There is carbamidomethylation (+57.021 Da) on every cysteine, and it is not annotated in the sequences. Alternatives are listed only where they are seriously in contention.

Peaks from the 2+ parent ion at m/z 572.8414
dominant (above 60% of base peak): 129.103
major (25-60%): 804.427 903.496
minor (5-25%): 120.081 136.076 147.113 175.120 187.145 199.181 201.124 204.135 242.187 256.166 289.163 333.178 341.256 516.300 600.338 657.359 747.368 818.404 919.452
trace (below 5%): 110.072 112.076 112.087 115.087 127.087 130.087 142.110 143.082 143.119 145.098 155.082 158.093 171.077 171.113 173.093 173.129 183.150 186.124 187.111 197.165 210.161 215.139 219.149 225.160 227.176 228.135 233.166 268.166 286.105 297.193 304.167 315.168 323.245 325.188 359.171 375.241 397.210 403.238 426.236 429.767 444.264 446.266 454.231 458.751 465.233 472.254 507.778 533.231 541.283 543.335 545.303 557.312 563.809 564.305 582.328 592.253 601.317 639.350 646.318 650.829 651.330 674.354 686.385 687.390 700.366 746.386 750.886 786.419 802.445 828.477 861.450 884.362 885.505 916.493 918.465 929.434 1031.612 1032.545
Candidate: IKVFGPGIEGK
Conf.: 99%
Close rivals: none
Mods: none | Error: +2.7 ppm | Bond coverage: 9 of 10 | Protein: Filamin-B (FLNB, O75369) | Species: Homo sapiens | Neutral mass: 1143.668 Da
What each peak is:
F immonium	120.08
y_1-H2O+	129.10
y_1-NH3+	130.09
y_1+	147.11
y_2-H2O+	186.12
y_2-NH3+	187.11
y_2+	204.14
b_2-NH3+	225.16
b_2+	242.19
int PGI	268.17
int VFG	304.17
y_3-H2O+	315.17
b_3-H2O+	323.25
int GPGI	325.19
y_3+	333.18
b_3+	341.26
int FGPG	359.17
int KVF	375.24
int PGIE	397.21
y_4+	446.27
int PGIEG	454.23
y_10++	516.30
y_6-H2O+	582.33
y_6+	600.34
y_7-H2O+	639.35
y_7+	657.36
y_8-H2O+	786.42
y_8+	804.43
y_9+	903.50

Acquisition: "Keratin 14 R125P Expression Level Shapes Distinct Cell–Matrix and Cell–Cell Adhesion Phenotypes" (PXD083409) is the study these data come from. Sample organism: Homo sapiens. Protease used: trypsin. The instrument was Q Exactive HF.